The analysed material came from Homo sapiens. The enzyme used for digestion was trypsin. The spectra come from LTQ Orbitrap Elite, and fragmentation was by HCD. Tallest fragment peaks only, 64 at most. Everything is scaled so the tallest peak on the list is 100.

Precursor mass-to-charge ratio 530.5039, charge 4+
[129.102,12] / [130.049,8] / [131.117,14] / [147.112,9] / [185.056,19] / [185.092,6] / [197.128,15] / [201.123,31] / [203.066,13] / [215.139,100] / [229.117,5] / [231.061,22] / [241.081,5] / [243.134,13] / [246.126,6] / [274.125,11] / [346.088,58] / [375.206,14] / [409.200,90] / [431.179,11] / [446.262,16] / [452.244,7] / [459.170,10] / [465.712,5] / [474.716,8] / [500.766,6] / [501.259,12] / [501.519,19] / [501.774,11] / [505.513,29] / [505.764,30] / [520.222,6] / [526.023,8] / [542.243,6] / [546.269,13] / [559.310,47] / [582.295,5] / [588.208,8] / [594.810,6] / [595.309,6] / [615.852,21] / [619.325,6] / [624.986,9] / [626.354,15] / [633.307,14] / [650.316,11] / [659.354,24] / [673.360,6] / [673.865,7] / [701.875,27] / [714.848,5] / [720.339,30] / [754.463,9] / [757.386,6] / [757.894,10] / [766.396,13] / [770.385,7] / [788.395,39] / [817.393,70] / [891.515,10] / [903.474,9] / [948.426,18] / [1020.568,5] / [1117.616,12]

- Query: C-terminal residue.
  V, that is, valine.

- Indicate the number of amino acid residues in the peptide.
  19 amino acid residues.

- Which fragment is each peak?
  y2 +PV (215.139); y6 (626.354); y7 +K (754.463); y8 +H (891.515); y8++ (446.262); y9 +E (1020.568); y10 +P (1117.616); y10++ (559.310); y11++ +L (615.852); y12++ +D (673.360); y13++ +G (701.875); y14++ +E (766.396); b2 +DD (231.061); b3 +D (346.088); b4 +I (459.170); b5 +E (588.208); y2-H2O (197.128); y5-H2O (452.244); y9-H2O++ (501.774); y14-H2O++ (757.386); a2 (203.066); a4 (431.179); y12++ 13C (673.865); y14-H2O++ 13C (757.894)

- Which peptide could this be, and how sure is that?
  DDDIEEGDLPEHKRPSAPV [0.99]